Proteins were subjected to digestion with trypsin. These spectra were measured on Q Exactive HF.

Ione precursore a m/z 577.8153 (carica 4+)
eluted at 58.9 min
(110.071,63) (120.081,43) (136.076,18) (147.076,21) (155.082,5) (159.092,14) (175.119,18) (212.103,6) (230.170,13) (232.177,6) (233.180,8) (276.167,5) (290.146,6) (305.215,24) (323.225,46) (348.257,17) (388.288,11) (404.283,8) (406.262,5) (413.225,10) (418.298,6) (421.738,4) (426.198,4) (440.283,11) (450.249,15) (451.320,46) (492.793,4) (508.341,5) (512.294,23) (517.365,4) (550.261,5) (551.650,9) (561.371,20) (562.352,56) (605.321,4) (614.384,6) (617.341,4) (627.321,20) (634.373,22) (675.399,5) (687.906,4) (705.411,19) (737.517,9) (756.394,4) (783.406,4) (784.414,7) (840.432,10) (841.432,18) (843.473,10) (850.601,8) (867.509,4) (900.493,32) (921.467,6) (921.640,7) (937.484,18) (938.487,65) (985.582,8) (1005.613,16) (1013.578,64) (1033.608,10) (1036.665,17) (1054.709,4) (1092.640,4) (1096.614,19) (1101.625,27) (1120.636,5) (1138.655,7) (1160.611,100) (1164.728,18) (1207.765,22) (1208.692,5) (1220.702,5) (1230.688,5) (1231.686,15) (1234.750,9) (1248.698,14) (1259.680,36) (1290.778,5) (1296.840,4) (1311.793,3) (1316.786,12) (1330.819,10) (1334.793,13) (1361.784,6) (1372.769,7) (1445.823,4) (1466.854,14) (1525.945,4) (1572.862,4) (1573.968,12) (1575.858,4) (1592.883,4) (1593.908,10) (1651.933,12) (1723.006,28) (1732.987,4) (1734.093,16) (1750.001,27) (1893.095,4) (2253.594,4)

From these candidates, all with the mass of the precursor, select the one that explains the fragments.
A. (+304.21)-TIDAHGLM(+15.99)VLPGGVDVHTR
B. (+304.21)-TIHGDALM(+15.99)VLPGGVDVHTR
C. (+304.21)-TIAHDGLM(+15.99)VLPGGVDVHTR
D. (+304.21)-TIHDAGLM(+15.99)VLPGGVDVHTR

Choose A, (+304.21)-TIDAHGLM(+15.99)VLPGGVDVHTR. Matches among the b and y ions: 13 for A, 10 for B, 11 for C and 11 for D.

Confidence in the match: 0.99
Annotated peaks: {"y1": 175.119, "y2": 276.167, "y3": 413.225, "y4": 512.294, "y5": 627.321, "y7": 783.406, "y8": 840.432, "y9": 937.484, "b1": 406.262, "b3": 634.373, "b4": 705.411, "b5^2": 421.738, "b6^2": 450.249, "immonium H": 110.071, "whole tag": 305.215}